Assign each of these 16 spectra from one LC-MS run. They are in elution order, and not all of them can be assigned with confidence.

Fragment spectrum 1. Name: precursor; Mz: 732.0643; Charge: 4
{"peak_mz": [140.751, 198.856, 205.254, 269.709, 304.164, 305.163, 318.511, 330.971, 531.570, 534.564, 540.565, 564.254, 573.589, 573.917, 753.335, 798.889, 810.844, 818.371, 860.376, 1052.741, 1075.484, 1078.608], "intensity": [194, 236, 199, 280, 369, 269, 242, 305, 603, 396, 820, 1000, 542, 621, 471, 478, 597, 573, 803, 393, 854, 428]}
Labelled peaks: 304.164 (y2); 573.917 (b15+++); 753.335 (b13++); 810.844 (b14++); 818.371 (y7); 860.376 (b15++); 1075.484 (y9)
Putative peptide: HSEENQSPHHHANN[+0.9840]VMEQDQAAEER, probability 25% / HSEEN[+0.9840]QSPHHHANNVMEQDQAAEER, probability 10% / HSEENQSPHHHAN[+0.9840]NVMEQDQAAEER, probability 10% / HSEENQSPHHHANNVMEQDQAAEER isolated at M+1, probability 5% / anything else, probability 50%

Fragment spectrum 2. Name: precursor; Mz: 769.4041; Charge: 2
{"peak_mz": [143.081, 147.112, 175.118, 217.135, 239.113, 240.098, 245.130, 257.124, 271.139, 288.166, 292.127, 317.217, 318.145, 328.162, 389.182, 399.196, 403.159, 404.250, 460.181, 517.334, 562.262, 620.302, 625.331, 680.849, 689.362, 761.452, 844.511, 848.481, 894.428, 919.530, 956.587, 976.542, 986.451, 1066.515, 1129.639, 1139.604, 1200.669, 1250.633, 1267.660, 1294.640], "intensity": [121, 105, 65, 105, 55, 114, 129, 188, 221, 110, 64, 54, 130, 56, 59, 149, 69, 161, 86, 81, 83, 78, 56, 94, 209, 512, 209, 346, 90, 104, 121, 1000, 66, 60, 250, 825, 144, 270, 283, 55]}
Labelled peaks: 143.081 (b2); 147.112 (y1); 257.124 (internal QQ); 271.139 (b3); 292.127 (internal QY); 317.217 (y3); 328.162 (internal AQQ); 399.196 (b4); 404.250 (y4); 517.334 (y5); 562.262 (b5); 625.331 (y12-H2O++); 689.362 (y13-H2O++); 761.452 (y7); 848.481 (y8); 919.530 (y9); 976.542 (y10); 1139.604 (y11); 1250.633 (y12-NH3); 1267.660 (y12)
Putative peptide: AAQQYGASPFLSGLK, probability 99%

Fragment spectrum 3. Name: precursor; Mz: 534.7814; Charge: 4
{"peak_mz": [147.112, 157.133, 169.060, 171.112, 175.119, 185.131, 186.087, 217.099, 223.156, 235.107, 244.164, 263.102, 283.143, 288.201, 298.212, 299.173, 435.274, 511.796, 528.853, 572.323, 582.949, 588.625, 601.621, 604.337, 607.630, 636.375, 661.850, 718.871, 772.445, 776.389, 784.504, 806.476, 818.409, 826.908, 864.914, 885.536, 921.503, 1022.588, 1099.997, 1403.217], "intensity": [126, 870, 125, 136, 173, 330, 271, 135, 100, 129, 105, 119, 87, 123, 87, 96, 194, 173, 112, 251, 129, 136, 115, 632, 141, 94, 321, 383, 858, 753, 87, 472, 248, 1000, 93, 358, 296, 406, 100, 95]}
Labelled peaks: 157.133 (a2); 171.112 (internal LG); 175.119 (y1); 185.131 (b2); 186.087 (internal GQ); 288.201 (y2); 298.212 (b3); 299.173 (internal LGQ); 435.274 (y3); 511.796 (y8++); 572.323 (y4); 604.337 (y10++); 661.850 (y11++); 718.871 (y12++); 772.445 (y6); 776.389 (y13++); 826.908 (y14++); 885.536 (y7); 1022.588 (y8)
Putative peptide: AILGQTDNDGQHISLHFLR isolated at M+1, probability 99%

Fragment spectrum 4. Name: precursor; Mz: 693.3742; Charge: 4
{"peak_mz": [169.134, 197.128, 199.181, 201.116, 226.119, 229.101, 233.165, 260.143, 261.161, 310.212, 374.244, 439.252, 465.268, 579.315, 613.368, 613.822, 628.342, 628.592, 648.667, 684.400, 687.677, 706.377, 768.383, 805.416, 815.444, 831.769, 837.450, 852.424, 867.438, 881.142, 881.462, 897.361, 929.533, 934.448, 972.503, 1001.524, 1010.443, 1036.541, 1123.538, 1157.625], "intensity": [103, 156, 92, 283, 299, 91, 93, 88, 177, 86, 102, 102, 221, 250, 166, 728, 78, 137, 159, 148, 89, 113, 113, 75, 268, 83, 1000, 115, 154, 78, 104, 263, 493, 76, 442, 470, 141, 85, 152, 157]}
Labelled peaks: 260.143 (b2); 310.212 (internal PVL); 439.252 (internal PVLE); 628.342 (y22++++); 628.592 (y22++++ 13C); 648.667 (y17+++); 805.416 (y7); 837.450 (y22+++); 867.438 (y15++); 881.142 (y23+++); 934.448 (y8); 972.503 (y17++); 1036.541 (y18++); 1157.625 (y20++)
Putative peptide: KMPVLEKPLVDQLSKEEQDSLNTK isolated at M+1, probability 80% / anything else, probability 20%

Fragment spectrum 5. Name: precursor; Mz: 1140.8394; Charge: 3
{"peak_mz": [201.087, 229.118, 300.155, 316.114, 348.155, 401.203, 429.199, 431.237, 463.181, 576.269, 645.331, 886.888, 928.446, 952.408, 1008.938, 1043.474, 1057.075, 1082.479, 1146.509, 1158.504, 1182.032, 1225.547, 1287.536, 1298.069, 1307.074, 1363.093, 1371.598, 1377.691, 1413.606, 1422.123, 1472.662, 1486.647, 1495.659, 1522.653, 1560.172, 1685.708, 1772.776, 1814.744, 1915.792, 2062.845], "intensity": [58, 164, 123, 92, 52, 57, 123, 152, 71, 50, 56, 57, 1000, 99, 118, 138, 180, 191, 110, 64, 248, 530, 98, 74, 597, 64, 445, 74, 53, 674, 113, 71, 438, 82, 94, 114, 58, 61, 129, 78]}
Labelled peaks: 201.087 (internal AE); 229.118 (b2); 300.155 (b3); 316.114 (internal DAE); 348.155 (internal AEF); 401.203 (a4); 429.199 (b4); 431.237 (y3); 463.181 (internal DAEF); 576.269 (b5); 645.331 (y5); 886.888 (y16++); 928.446 (y8); 952.408 (y17++); 1008.938 (y18++); 1043.474 (y9); 1082.479 (y19++); 1146.509 (y20++); 1158.504 (y10); 1182.032 (y21++); 1225.547 (y22++); 1287.536 (y11); 1298.069 (y23-H2O++); 1307.074 (y23++); 1363.093 (y24-NH3++); 1371.598 (y24++); 1413.606 (y25-NH3++); 1422.123 (y25++); 1472.662 (y13); 1486.647 (y26-H2O++); 1495.659 (y26++); 1560.172 (y27++); 1772.776 (y16)
Putative peptide: LDAEFTEYSAQFLMDNAGKEDDPGEVDQQR isolated at M+2, probability 99%

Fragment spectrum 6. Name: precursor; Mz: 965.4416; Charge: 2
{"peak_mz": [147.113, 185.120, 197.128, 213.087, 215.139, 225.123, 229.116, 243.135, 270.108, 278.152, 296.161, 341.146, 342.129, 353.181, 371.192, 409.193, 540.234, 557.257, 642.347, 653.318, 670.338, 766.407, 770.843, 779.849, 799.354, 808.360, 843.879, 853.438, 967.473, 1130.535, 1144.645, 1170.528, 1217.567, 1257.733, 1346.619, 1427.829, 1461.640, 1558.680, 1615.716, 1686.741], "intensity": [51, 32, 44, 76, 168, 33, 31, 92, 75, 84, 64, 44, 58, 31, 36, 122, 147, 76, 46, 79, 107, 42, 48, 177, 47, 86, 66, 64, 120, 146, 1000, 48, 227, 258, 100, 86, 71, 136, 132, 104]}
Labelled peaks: 147.113 (y1); 213.087 (internal PD); 215.139 (a2); 225.123 (b2-H2O); 243.135 (b2); 270.108 (internal GPD); 278.152 (y2); 296.161 (b3-H2O); 341.146 (internal AGPD); 342.129 (internal PDE); 353.181 (b4-H2O); 371.192 (b4); 409.193 (y3); 540.234 (y4); 557.257 (y9-NH3++); 653.318 (y5); 766.407 (y6); 770.843 (y13-H2O++); 779.849 (y13++); 799.354 (b8); 808.360 (y14++); 843.879 (y15++); 853.438 (y7); 967.473 (y8); 1130.535 (y9); 1217.567 (y10); 1346.619 (y11); 1461.640 (y12); 1558.680 (y13); 1615.716 (y14); 1686.741 (y15)
Putative peptide: EIAGPDESYNSLLMMMK isolated at M+1, probability 99%

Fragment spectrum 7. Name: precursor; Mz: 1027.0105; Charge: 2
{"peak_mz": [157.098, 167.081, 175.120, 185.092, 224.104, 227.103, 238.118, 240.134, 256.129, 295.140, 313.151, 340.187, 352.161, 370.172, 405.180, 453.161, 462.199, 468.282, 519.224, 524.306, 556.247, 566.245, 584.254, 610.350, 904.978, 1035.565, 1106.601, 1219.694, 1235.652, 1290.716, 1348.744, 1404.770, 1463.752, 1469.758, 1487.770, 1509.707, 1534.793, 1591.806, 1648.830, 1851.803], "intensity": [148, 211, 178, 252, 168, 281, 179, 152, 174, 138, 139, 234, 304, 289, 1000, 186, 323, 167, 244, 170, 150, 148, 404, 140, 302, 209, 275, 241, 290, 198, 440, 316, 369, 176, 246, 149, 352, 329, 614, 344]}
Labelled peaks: 167.081 (internal PS-H2O); 185.092 (internal PS); 227.103 (internal PE); 238.118 (internal PSA-H2O); 256.129 (internal PSA); 313.151 (internal GPSA); 340.187 (internal PEL); 405.180 (y4); 453.161 (b4-H2O); 462.199 (y5); 468.282 (internal PELK); 519.224 (y6); 524.306 (internal PILAE); 566.245 (b5-H2O); 584.254 (b5); 904.978 (y18++); 1035.565 (b9); 1106.601 (b10); 1235.652 (b11); 1348.744 (b12); 1463.752 (b13); 1469.758 (y15); 1534.793 (b14); 1591.806 (b15); 1648.830 (b16)
Putative peptide: EDPELKPILAEIDAGGPSAM, probability 99%

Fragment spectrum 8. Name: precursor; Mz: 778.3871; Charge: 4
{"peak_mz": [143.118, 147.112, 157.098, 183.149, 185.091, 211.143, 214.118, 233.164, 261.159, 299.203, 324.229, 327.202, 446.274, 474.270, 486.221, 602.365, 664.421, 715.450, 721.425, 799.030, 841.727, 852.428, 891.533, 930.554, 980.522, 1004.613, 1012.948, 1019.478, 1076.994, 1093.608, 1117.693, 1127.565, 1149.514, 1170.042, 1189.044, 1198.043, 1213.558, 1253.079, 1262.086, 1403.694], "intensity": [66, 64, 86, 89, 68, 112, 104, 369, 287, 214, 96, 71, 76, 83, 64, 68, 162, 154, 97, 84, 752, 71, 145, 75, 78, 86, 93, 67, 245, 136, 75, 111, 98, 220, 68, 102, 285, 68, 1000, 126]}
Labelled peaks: none
Putative peptide: no confident match

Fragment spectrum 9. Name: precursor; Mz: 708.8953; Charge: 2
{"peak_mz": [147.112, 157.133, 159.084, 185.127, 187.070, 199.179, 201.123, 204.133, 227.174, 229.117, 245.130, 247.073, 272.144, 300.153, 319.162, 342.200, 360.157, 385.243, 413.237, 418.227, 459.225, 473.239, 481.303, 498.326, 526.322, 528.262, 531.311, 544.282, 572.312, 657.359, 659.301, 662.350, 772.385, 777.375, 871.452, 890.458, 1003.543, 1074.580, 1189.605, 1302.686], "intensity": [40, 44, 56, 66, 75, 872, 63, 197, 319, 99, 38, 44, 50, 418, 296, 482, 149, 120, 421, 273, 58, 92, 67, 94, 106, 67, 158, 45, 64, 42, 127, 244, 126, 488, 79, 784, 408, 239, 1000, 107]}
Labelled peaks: 147.112 (y1); 157.133 (internal AL-CO); 185.127 (internal AL); 187.070 (internal DA); 199.179 (a2); 201.123 (internal LD-CO); 204.133 (y2); 227.174 (b2); 229.117 (internal LD); 245.130 (internal ML); 247.073 (internal DM); 300.153 (internal LDA); 319.162 (y3); 342.200 (b3); 360.157 (internal LDM); 385.243 (a4); 413.237 (b4); 418.227 (y4); 459.225 (internal DMLV); 473.239 (internal LLDM); 498.326 (a5); 526.322 (b5); 531.311 (y5); 662.350 (y6); 777.375 (y7); 890.458 (y8); 1003.543 (y9); 1074.580 (y10); 1189.605 (y11); 1302.686 (y12)
Putative peptide: LLDALLDMLVDGK isolated at M+1, probability 99%

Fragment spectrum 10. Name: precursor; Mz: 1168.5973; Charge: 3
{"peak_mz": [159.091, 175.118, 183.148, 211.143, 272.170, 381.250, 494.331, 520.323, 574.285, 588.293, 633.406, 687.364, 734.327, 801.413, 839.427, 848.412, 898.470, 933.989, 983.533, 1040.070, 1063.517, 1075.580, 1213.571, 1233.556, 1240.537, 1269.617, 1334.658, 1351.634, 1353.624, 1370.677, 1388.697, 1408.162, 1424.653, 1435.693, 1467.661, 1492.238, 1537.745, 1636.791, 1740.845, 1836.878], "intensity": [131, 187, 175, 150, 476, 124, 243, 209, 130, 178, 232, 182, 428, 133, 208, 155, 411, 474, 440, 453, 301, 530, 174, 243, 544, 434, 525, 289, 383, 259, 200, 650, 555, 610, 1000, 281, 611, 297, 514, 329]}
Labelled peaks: 175.118 (y1); 520.323 (b5); 633.406 (b6); 848.412 (y8); 898.470 (b17++); 933.989 (b18++); 983.533 (b19++); 1040.070 (b20++); 1075.580 (b21++); 1240.537 (y11); 1334.658 (y25++); 1353.624 (y12); 1424.653 (y13); 1435.693 (y27++); 1492.238 (y28++); 1537.745 (y14); 1636.791 (y15); 1836.878 (y17)
Putative peptide: ILGVHIMAPNAGELIHEAVLAINYDASSEDIAR isolated at M+1, probability 90%

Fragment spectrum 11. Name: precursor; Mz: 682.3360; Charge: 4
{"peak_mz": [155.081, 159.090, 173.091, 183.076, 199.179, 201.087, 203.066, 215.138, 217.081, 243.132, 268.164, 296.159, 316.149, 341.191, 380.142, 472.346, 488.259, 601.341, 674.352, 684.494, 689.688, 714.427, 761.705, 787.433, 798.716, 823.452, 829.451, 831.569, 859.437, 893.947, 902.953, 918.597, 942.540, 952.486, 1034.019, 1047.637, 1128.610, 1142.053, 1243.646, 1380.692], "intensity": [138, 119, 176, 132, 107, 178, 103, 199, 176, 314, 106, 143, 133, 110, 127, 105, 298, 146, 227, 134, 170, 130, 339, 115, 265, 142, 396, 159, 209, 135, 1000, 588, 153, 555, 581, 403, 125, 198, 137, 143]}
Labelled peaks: 159.090 (W immonium); 173.091 (a2); 183.076 (b2-H2O); 201.087 (b2); 215.138 (internal LE-CO); 217.081 (internal ES); 243.132 (internal LE); 296.159 (b3-H2O); 341.191 (y3); 380.142 (internal SEY); 488.259 (y4); 601.341 (y5); 689.688 (y17+++); 714.427 (y6); 761.705 (y19+++); 829.451 (y7); 859.437 (y14++); 893.947 (y15-H2O++); 902.953 (y15++); 942.540 (y8); 952.486 (y16++); 1034.019 (y17++); 1128.610 (y9); 1142.053 (y19++); 1243.646 (y10); 1380.692 (y11)
Putative peptide: EALESEYVSSHLHDWIDLIFGHK isolated at M+1, probability 99%

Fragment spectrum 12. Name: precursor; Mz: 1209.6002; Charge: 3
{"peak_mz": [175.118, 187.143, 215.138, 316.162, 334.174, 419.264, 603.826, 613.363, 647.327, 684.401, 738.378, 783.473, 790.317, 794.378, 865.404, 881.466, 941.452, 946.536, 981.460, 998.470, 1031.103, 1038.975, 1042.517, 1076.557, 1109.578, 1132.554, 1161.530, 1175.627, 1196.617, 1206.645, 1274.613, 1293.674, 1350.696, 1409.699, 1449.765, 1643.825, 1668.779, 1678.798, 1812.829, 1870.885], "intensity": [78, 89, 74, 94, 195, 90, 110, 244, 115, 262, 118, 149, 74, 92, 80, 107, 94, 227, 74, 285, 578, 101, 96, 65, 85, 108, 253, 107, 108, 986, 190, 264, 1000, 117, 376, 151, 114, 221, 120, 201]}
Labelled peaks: 316.162 (b3-H2O); 334.174 (b3); 647.327 (y5); 794.378 (y6); 941.452 (y7); 981.460 (y8-NH3); 998.470 (y8); 1161.530 (y9); 1274.613 (y10); 1668.779 (y14); 1812.829 (y16)
Putative peptide: IYGIPLGGTVVEQ[+0.9840]PFAIGGSGSSYLYGFFDQAWK isolated at M+1, probability 55% / IYGIPLGGTVVEQPFAIGGSGSSYLYGFFDQAWK isolated at M+2, probability 35%
Another precursor seems to contribute: TIDFGLSMFFKPDDVFTDVVGSPYYVAPEVLR [z=3] - 175.118 (y1); 215.138 (b2); 613.363 (y5); 684.401 (y6); 783.473 (y7); 865.404 (b8); 946.536 (y8); 1206.645 (y10); 1293.674 (y11); 1350.696 (y12); 1449.765 (y13)

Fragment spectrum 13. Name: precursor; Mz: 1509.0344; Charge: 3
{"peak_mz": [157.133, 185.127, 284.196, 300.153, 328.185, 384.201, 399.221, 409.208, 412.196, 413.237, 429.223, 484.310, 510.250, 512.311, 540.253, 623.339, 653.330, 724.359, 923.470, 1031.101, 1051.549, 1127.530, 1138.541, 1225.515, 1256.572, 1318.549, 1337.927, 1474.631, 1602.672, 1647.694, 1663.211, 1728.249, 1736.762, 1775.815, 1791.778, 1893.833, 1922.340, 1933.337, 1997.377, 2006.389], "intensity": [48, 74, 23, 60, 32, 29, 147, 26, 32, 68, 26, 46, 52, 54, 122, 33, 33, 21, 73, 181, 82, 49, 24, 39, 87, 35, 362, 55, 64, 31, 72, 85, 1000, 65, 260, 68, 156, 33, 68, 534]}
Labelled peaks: 157.133 (a2); 185.127 (b2); 284.196 (b3); 328.185 (internal LVD); 399.221 (b4); 409.208 (y3); 412.196 (internal WQP); 484.310 (a5); 510.250 (y4); 512.311 (b5); 540.253 (internal PAGWQ); 623.339 (y5); 1051.549 (b10); 1127.530 (y10); 1225.515 (y20++); 1256.572 (y11); 1318.549 (y21++); 1474.631 (y25++); 1647.694 (y14); 1728.249 (y30-NH3++); 1736.762 (y30++); 1775.815 (y15); 1791.778 (y31-H2O++); 1893.833 (y32++); 1922.340 (y33++); 1997.377 (y35-H2O++); 2006.389 (y35++)
Putative peptide: ALVDLPAGWQPGIQEGAALWDEEWDKFEDEGFGNEITFDK isolated at M+2, probability 90%

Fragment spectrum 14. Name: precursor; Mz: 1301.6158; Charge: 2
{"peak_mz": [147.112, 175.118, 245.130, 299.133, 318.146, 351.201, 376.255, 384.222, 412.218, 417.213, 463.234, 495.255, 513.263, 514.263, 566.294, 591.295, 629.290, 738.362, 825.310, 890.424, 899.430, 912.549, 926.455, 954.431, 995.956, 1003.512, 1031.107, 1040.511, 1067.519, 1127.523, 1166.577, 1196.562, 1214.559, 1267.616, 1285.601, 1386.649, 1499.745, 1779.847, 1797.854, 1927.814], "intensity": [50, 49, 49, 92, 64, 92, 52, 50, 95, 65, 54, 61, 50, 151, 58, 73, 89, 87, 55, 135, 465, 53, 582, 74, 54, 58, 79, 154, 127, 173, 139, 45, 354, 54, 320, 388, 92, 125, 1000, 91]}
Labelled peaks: 175.118 (y1); 318.146 (b3); 417.213 (b4); 1003.512 (y8); 1166.577 (y9); 1267.616 (y10)
Putative peptide: SVMVVGVDDSEQSTYALEWTLDR isolated at M+2, probability 90%

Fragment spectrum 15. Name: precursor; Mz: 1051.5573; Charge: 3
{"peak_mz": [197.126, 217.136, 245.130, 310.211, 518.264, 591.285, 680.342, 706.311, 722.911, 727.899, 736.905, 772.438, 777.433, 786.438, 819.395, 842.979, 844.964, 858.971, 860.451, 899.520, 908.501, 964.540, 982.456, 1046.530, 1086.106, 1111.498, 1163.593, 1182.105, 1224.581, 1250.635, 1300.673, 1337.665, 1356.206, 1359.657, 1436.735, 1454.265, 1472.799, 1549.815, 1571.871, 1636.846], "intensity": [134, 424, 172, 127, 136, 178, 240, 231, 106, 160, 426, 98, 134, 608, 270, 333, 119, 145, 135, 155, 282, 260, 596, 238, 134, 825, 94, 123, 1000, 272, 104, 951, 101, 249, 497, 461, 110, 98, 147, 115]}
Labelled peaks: 197.126 (internal PV); 217.136 (a2); 245.130 (b2); 310.211 (internal IPV); 591.285 (y4); 706.311 (y5); 819.395 (y6); 858.971 (b16++); 908.501 (b17++); 982.456 (y7); 1086.106 (b20++); 1111.498 (y8); 1182.105 (y20++); 1224.581 (y9); 1250.635 (y21++); 1337.665 (y10); 1436.735 (y11); 1549.815 (y12); 1636.846 (y13)
Putative peptide: MIPVLVHN[+0.9840]GKPISESLVILEYIDETWR, probability 90%

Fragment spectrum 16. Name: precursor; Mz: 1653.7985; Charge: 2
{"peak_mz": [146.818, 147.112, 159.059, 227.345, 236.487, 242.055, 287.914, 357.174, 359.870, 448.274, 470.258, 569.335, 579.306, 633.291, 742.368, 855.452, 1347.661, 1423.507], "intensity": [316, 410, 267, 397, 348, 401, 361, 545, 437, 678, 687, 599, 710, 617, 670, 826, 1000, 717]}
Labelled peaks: 147.112 (y1); 357.174 (internal INE); 448.274 (y4); 470.258 (b4); 569.335 (b5); 579.306 (y5); 742.368 (y6); 855.452 (y7); 1347.661 (y11)
Putative peptide: LINEVELEN[+0.9840]GEVLDEVYEEYALYMLTSK, probability 75% / LINEVELENGEVLDEVYEEYALYMLTSK isolated at M+1, probability 15%

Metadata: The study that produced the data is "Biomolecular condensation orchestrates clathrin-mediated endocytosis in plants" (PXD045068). Organism: Arabidopsis thaliana. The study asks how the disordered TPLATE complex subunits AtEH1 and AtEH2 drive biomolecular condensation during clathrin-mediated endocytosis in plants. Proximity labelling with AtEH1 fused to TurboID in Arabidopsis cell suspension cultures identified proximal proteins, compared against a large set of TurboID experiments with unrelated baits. Conditions of this sample: strain: PSB-D; material: cell suspension culture. Proteins were cut into peptides with trypsin. These spectra were measured on Q Exactive.